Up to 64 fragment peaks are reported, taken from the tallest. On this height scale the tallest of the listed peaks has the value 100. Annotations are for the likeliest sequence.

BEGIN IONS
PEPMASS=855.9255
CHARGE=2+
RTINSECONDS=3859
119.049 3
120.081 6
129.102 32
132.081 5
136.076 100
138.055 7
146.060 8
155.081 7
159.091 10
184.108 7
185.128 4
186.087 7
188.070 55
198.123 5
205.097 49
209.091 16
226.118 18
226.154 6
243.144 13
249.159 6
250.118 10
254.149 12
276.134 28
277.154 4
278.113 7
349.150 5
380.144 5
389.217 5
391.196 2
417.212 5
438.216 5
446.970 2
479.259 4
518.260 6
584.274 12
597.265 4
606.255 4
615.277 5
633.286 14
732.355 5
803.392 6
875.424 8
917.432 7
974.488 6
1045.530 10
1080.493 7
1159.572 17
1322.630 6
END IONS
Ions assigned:
- immonium Y, 136.076
- internal PG, 155.081
- immonium W, 159.091
- internal LA, 185.128
- internal AN, 186.087
- y1, 205.097
- b2-NH3, 226.118
- internal KP, 226.154
- b2, 243.144
- internal YL-CO, 249.159
- internal NY-CO, 250.118
- internal PGV, 254.149
- y2, 276.134
- internal YL, 277.154
- internal NY, 278.113
- internal ANY, 349.150
- internal YTD, 380.144
- y3, 389.217
- internal NYL, 391.196
- internal PGVY, 417.212
- b8²⁺, 438.216
- b5-NH3, 479.259
- internal PGVYT, 518.260
- internal PGVYTD, 633.286
- b8, 875.424
- b9, 974.488
- b10, 1045.530
- b11, 1159.572
- b12, 1322.630
Call: NKPGVYTDVANYLAW
How sure: confident, 99%
Modifications: none | Mass error: -2.8 ppm | Explained intensity: 66% | Backbone bonds with an ion: 8 of 14 | From protein: Coagulation factor XII (F12, Q80YC5) | Species: Mus musculus | Measured neutral mass: 1709.836 Da | Order taken from the database: N1-K2, P3-D8

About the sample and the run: Organism of origin: Mus musculus. Conditions of this sample: strain: CD1; material: plasma; extract: heparin-bound fraction; health: normal pancreas. Proteins were digested with trypsin. Instrument | Q Exactive.